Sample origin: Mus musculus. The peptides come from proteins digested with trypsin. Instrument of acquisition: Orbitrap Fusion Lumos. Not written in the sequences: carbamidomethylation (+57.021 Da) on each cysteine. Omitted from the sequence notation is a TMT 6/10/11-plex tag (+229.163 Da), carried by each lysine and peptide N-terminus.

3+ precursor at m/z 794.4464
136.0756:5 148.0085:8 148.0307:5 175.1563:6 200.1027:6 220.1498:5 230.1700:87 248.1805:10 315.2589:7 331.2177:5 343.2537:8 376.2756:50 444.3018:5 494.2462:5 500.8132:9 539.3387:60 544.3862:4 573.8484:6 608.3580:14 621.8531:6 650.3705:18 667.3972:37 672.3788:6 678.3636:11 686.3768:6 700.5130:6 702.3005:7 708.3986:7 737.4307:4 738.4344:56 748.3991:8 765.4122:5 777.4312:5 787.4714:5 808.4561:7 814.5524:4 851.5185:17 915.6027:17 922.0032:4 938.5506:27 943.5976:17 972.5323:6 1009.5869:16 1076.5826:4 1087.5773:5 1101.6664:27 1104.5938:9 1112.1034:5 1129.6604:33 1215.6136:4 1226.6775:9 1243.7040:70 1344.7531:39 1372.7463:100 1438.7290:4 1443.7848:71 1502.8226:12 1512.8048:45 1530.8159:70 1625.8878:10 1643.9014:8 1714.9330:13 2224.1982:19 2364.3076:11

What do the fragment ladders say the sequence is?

The neutral mass of the precursor (m/z 794.4464, 3+) is 2380.317 Da.

Beginning at water plus a proton (19.018), read the y ions from the C-terminus:
y1 376.2756: +357.2578 = K(+229.16)
y2 539.3387: +163.0631 = Y
y3 667.3972: +128.0585 = Q
y4 738.4344: +71.0372 = A
y5 851.5185: +113.0841 = L/I
y6 938.5506: +87.0321 = S
y7 1009.5869: +71.0363 = A
y ion 1438.7290: +429.1421 = an open gap
From: last y ion; to: whole peptide (MH+); difference: 942.60 = an open gap

b ladder (N-terminus first), start = proton (1.007):
b1 343.2537: +342.2464 = L/I with the terminal +229.16
b2 700.5130: +357.2593 = K(+229.16)
b3 814.5524: +114.0394 = N
b4 943.5976: +129.0452 = E
b ion 1129.6604: +186.0628 = a gap that fits W, or A + D, or E + G (order open)
b ion 1243.7040: +114.0436 = N
b ion 1372.7463: +129.0423 = E
b ion 1443.7848: +71.0385 = A
b ion 1530.8159: +87.0311 = S
b ion 1643.9014: +113.0855 = L/I
b ion 1714.9330: +71.0316 = A
From the last b ion to the whole peptide (MH+, less water): 648.38 = an open gap

What the steps support is LKNE<186.0628>NEASLAQYK; they leave the rest open. Read L as L or I.

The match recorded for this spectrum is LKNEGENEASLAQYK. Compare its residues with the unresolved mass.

186.0628: GE, 186.064 by calculation
Its calculated mass is 2380.321 Da, and the precursor gives 2380.317.

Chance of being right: 0.99
What each peak is: 376.2756 y1, 539.3387 y2, 667.3972 y3, 738.4344 y4, 851.5185 y5, 938.5506 y6, 1009.5869 y7, 1438.7290 y11, 343.2537 b1, 700.5130 b2, 814.5524 b3, 943.5976 b4, 500.8132 b5^2+, 1129.6604 b6, 1243.7040 b7, 1372.7463 b8, 1443.7848 b9, 1530.8159 b10, 1643.9014 b11, 1714.9330 b12, 922.0032 b13^2+, 650.3705 y3-NH3, 1226.6775 b7-NH3, 678.3636 b8-NH3^2+, 1512.8048 b10-H2O, 1625.8878 b11-H2O, 315.2589 a1, 915.6027 a4, 1101.6664 a6, 1344.7531 a8, 1502.8226 a10, 200.1027 int(AQ), 136.0756 imm. Y, 230.1700 tag ion